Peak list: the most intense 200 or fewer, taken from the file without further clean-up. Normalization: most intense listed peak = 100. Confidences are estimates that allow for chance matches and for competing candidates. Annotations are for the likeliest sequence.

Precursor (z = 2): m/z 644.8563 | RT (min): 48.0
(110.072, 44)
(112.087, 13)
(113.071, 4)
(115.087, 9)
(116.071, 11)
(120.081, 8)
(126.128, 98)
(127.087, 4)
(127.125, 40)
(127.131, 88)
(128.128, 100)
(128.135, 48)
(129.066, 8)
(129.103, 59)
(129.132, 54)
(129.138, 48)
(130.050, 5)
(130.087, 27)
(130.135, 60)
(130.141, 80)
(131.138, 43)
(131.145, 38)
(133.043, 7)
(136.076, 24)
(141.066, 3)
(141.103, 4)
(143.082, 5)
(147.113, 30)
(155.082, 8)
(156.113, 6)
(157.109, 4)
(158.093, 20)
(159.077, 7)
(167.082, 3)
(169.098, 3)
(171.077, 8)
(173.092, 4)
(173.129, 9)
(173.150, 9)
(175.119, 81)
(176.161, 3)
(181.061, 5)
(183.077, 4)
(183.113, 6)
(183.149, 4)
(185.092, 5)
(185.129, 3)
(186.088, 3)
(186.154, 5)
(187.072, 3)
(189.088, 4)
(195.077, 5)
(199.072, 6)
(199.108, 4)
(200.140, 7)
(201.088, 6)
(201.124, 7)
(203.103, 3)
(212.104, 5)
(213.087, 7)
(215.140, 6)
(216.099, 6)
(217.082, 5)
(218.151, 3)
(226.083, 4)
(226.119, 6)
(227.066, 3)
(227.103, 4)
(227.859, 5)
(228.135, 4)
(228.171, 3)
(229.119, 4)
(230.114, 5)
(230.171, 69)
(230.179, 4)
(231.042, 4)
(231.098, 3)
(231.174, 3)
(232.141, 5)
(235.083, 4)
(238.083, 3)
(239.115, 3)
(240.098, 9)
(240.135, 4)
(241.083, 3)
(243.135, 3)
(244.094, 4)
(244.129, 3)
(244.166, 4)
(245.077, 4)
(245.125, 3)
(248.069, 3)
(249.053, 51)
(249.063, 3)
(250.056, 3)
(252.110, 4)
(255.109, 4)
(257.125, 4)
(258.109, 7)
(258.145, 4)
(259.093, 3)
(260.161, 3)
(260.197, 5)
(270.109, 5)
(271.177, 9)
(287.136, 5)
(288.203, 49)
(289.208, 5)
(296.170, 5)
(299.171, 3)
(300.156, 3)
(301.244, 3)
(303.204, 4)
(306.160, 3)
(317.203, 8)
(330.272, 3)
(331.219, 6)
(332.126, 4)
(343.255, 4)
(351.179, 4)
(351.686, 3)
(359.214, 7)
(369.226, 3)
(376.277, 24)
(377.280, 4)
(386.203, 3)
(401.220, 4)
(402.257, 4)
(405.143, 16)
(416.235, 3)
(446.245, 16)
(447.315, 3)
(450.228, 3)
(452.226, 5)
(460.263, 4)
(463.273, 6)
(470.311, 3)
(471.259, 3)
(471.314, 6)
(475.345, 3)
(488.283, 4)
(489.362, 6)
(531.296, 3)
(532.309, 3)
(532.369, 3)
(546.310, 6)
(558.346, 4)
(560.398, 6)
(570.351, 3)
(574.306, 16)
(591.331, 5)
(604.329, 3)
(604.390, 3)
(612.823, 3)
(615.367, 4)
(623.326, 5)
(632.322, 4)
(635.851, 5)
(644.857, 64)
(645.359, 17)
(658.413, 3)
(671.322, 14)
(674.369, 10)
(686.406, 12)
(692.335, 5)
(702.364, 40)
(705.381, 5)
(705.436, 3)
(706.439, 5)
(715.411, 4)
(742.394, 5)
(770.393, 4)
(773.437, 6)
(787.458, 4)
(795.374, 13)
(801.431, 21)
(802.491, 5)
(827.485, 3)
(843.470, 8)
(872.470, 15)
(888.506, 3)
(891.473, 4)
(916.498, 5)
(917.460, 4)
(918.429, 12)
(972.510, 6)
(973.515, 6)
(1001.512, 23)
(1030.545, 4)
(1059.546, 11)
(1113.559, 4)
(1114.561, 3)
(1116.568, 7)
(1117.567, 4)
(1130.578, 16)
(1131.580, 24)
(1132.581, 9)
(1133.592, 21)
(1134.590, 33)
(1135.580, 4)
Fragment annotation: 175.12 = y1+ +R | 288.20 = y2+ +I | 488.28 = y4+ +AE | 715.41 = y6+ +QV | 843.47 = y7+ +Q | 972.51 = y8+ +E | 317.20 = b1+ +(tmt)-S | 446.25 = b2+ +E | 574.31 = b3+ +Q | 702.36 = b4+ +Q | 801.43 = b5+ +V | 872.47 = b6+ +A | 1001.51 = b7+ +E | 157.11 = y1-H2O+ | 158.09 = y1-NH3+ | 271.18 = y2-NH3+ | 471.26 = y4-NH3+ | 546.31 = a3+ | 674.37 = a4+ | 773.44 = a5+ | 973.52 = a7+ | 635.85 = parent-H2O++ | 644.86 = parent++ | 299.17 = QVA internal | 300.16 = VAE internal | 112.09 = immonium R-NH3 | 230.17 = intact tag | 126.13 = reporter | 127.13 = reporter | 127.13 = reporter | 128.13 = reporter | 128.14 = reporter | 129.13 = reporter | 129.14 = reporter | 130.14 = reporter | 130.14 = reporter | 131.14 = reporter | 131.15 = reporter | 289.21 = y2+ isotope | 645.36 = parent++ isotope
Best match: (tmt)-SEQQVAEIR
Confidence: very strong, 99%
Chemical formula: C51[13C]4H94N15[15N]O19
Precursor error: -0.4 ppm
Intensity explained: 53%
Cleavages seen: 8 of 8
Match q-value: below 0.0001
Taxon: Drosophila melanogaster
Order taken from the database: none

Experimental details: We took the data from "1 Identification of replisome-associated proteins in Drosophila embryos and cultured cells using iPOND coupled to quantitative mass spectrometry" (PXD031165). This one is from Drosophila melanogaster. Recorded for this sample: extract: iPOND streptavidin pull-down of EdU-labelled nascent chromatin; multiplexed conditions: EdU pulse and thymidine chase replicates. Proteins were proteolysed with trypsin. Fragmentation technique: HCD.